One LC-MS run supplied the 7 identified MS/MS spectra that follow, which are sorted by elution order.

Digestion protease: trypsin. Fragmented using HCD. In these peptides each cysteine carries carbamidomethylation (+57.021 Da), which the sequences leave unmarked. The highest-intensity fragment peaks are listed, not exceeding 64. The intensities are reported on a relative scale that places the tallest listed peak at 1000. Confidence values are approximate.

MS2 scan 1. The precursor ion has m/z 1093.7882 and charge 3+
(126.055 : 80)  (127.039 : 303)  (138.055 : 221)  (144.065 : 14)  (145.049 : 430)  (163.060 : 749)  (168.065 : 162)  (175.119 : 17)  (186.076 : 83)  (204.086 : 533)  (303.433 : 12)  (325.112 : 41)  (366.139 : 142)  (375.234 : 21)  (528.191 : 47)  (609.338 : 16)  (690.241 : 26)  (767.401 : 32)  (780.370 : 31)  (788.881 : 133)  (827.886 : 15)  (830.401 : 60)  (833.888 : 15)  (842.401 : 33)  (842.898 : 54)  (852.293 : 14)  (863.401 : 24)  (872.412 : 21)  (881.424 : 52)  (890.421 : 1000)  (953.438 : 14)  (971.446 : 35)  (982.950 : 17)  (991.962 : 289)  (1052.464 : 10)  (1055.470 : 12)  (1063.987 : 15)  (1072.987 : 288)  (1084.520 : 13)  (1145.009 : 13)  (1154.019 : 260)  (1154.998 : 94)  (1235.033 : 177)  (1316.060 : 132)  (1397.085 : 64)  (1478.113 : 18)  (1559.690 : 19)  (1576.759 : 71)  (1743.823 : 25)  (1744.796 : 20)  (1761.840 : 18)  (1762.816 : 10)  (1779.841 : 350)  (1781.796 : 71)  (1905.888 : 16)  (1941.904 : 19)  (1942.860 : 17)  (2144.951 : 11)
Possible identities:
1. SSTYEKN[Glycan:HexNAc2Hex8]GTSFSIR, probability 90%
Ions assigned:
138.055 oxonium HexNAc fragment
144.065 oxonium HexNAc fragment
168.065 oxonium HexNAc-2H2O
175.119 y1
186.076 oxonium HexNAc-H2O
204.086 oxonium HexNAc
366.139 oxonium HexHexNAc
375.234 y3
528.191 oxonium Hex2HexNAc
609.338 y5
767.401 y7
788.881 Y0 2+
890.421 Y1 2+
991.962 Y2 2+
1055.470 b10
1072.987 Y3 2+
1154.019 Y4 2+
1235.033 Y5 2+
1576.759 Y0
1779.841 Y1
2144.951 Y3

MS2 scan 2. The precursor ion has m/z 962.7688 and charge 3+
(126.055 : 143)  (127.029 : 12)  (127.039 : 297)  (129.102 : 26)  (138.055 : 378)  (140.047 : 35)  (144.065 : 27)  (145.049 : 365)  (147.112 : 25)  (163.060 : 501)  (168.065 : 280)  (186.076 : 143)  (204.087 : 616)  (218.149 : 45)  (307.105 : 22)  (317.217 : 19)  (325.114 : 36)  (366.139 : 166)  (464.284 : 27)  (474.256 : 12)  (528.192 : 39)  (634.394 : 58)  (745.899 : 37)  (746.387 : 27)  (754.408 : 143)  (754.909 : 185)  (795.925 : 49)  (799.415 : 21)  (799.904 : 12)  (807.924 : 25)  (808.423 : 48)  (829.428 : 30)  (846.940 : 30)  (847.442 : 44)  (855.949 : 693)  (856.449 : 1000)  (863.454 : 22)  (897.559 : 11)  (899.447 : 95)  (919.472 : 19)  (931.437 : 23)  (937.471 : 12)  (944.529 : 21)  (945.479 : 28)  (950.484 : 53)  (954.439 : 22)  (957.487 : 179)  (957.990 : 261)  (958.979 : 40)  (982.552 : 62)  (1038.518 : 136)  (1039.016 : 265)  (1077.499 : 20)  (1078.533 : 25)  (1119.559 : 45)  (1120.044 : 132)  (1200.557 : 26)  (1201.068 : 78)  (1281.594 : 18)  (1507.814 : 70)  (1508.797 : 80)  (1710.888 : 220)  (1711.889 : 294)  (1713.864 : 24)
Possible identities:
1. TTLN[Glycan:HexNAc2Hex6]KSNDGLFVAK, probability 90%
Organism: Stylophora pistillata
Ions assigned:
129.102 y1-H2O
138.055 oxonium HexNAc fragment
144.065 oxonium HexNAc fragment
147.112 y1
168.065 oxonium HexNAc-2H2O
186.076 oxonium HexNAc-H2O
204.087 oxonium HexNAc
218.149 y2
317.217 y3
366.139 oxonium HexHexNAc
464.284 y4
528.192 oxonium Hex2HexNAc
634.394 y6
754.408 Y0 2+
754.909 Y0 2+ isotope
855.949 Y1 2+
856.449 Y1 2+ isotope
863.454 y8
931.437 b9
950.484 y9
957.487 Y2 2+
957.990 Y2 2+ isotope
1038.518 Y3 2+
1039.016 Y3 2+ isotope
1200.557 Y5 2+
1507.814 Y0
1710.888 Y1
1711.889 Y1 isotope

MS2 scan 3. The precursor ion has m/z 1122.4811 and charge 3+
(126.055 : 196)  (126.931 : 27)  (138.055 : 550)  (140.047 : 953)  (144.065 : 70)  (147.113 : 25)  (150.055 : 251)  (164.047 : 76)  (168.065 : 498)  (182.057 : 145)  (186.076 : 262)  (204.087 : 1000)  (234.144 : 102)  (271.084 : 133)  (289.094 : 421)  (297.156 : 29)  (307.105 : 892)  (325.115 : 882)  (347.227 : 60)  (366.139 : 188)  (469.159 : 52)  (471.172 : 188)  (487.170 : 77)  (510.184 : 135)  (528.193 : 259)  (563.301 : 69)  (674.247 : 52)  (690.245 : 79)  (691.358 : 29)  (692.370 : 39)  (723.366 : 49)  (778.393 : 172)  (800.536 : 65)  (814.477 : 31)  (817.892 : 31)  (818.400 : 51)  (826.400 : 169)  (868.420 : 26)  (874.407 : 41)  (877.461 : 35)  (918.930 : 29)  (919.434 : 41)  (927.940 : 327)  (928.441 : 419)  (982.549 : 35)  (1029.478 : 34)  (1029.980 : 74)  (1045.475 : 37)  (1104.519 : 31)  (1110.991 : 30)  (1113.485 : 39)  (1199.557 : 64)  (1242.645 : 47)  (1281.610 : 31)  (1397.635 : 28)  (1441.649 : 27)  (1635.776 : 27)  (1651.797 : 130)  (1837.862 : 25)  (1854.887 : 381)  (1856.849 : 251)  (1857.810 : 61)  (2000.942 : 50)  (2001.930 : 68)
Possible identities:
1. VGVSACSNVSQSEISK, glycosylated (about 1712 Da of glycan, composition uncertain), taking the precursor as the M+2 isotope peak, probability 90%
Ions assigned:
138.055 oxonium HexNAc fragment
144.065 oxonium HexNAc fragment
147.113 y1
168.065 oxonium HexNAc-2H2O
186.076 oxonium HexNAc-H2O
204.087 oxonium HexNAc
234.144 y2
347.227 y3
366.139 oxonium HexHexNAc
528.193 oxonium Hex2HexNAc
563.301 y5
691.358 y6
778.393 y7
826.400 Y0 2+
874.407 b9
877.461 y8
927.940 Y1 2+
928.441 Y1 2+ isotope
1029.478 Y2 2+
1029.980 Y2 2+ isotope
1651.797 Y0
1854.887 Y1
2000.942 Y1+Fuc
2001.930 Y1+Fuc isotope

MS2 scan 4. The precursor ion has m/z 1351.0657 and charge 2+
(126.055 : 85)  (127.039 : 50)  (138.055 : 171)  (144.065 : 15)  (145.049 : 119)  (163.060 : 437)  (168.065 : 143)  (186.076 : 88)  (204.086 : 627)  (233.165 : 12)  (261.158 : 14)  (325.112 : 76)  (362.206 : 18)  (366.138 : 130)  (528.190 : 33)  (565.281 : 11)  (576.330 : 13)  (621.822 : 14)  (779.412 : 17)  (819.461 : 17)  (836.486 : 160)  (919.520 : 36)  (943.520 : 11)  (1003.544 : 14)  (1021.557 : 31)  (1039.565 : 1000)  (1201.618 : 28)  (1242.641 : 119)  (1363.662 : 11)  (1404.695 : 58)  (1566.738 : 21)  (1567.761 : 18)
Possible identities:
1. FITLTN[Glycan:HexNAc2Hex9]K, probability 90%
Ions assigned:
138.055 oxonium HexNAc fragment
144.065 oxonium HexNAc fragment
168.065 oxonium HexNAc-2H2O
186.076 oxonium HexNAc-H2O
204.086 oxonium HexNAc
233.165 a2
261.158 b2
362.206 b3
366.138 oxonium HexHexNAc
528.190 oxonium Hex2HexNAc
576.330 b5
621.822 Y2 2+
836.486 Y0
1039.565 Y1
1242.641 Y2
1404.695 Y3
1566.738 Y4

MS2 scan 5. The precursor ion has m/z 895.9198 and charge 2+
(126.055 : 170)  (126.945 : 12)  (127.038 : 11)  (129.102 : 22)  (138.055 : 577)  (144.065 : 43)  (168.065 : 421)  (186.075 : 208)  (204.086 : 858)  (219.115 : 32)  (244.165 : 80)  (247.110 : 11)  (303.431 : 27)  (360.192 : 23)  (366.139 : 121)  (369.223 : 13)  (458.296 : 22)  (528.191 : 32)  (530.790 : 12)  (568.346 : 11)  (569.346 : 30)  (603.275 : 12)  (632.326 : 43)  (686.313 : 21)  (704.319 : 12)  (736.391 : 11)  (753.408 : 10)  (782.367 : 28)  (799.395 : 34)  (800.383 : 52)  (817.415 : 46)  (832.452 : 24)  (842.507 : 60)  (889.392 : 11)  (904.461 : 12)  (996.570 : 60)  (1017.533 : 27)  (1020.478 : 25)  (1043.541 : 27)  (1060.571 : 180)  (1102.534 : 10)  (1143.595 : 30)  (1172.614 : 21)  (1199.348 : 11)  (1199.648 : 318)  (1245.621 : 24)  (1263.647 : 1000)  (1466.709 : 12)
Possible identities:
1. M[Oxidation]VLN[Glycan:HexNAc2Hex2]ETLPK, probability 90%
Ions assigned:
129.102 y1-H2O
138.055 oxonium HexNAc fragment
144.065 oxonium HexNAc fragment
168.065 oxonium HexNAc-2H2O
186.075 oxonium HexNAc-H2O
204.086 oxonium HexNAc
219.115 a2
244.165 y2
247.110 b2
360.192 b3
366.139 oxonium HexHexNAc
458.296 y4
528.191 oxonium Hex2HexNAc
530.790 Y0 2+
603.275 b5
632.326 Y1 2+
686.313 b6-H2O
704.319 b6
753.408 b7-CH4SO
799.395 b7-H2O
800.383 b7-NH3
817.415 b7
1060.571 Y0
1263.647 Y1
1466.709 Y2

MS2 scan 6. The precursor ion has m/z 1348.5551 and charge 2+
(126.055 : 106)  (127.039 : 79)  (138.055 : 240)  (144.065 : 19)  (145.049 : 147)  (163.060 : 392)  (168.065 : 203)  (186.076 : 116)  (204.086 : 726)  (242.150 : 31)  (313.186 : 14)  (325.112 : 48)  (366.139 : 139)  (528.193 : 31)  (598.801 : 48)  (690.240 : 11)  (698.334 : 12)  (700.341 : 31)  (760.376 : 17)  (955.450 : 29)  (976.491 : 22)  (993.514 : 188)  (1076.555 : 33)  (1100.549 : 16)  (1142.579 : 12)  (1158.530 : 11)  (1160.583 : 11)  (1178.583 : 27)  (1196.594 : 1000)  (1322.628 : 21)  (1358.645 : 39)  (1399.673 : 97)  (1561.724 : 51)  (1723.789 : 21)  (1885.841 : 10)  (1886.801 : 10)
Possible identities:
1. LQAWN[Glycan:HexNAc2Hex8]FSK, probability 90%
Ions assigned:
138.055 oxonium HexNAc fragment
144.065 oxonium HexNAc fragment
168.065 oxonium HexNAc-2H2O
186.076 oxonium HexNAc-H2O
204.086 oxonium HexNAc
242.150 b2
313.186 b3
366.139 oxonium HexHexNAc
528.193 oxonium Hex2HexNAc
598.801 Y1 2+
700.341 Y2 2+
760.376 b6
993.514 Y0
1196.594 Y1
1399.673 Y2
1561.724 Y3
1723.789 Y4
1885.841 Y5

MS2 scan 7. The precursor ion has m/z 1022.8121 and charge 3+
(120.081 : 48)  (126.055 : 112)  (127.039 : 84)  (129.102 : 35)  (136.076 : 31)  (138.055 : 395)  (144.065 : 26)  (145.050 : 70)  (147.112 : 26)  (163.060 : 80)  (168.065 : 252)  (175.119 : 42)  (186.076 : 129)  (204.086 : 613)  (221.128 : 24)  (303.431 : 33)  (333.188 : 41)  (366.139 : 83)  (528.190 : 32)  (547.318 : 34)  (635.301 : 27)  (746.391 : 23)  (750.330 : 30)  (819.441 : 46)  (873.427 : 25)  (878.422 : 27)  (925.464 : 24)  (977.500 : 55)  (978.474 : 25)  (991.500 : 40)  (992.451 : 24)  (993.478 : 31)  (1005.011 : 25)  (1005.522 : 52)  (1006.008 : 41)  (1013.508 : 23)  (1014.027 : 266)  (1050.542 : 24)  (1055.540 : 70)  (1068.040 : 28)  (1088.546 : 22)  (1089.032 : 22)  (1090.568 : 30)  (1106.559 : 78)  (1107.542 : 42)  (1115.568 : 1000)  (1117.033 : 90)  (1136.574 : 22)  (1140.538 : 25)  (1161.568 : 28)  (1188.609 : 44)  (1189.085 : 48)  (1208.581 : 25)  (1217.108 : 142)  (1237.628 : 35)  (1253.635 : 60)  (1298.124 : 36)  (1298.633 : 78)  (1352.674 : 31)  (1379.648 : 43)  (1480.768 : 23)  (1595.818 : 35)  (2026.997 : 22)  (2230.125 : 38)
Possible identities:
1. FTGTLDDKVLFN[Glycan:HexNAc2Hex3Fuc1]ETLSAR picked at isotope +1, probability 90%
Ions assigned:
120.081 F immonium
138.055 oxonium HexNAc fragment
144.065 oxonium HexNAc fragment
168.065 oxonium HexNAc-2H2O
175.119 y1
186.076 oxonium HexNAc-H2O
204.086 oxonium HexNAc
221.128 a2
333.188 y3
366.139 oxonium HexHexNAc
528.190 oxonium Hex2HexNAc
547.318 y5
635.301 b6
750.330 b7
878.422 b8
977.500 b9
1014.027 Y0 2+
1050.542 y9
1090.568 b10
1115.568 Y1 2+
1188.609 Y1+Fuc 2+
1217.108 Y2 2+
1237.628 b11
1298.124 Y3 2+
1298.633 Y3 2+ isotope
2230.125 Y1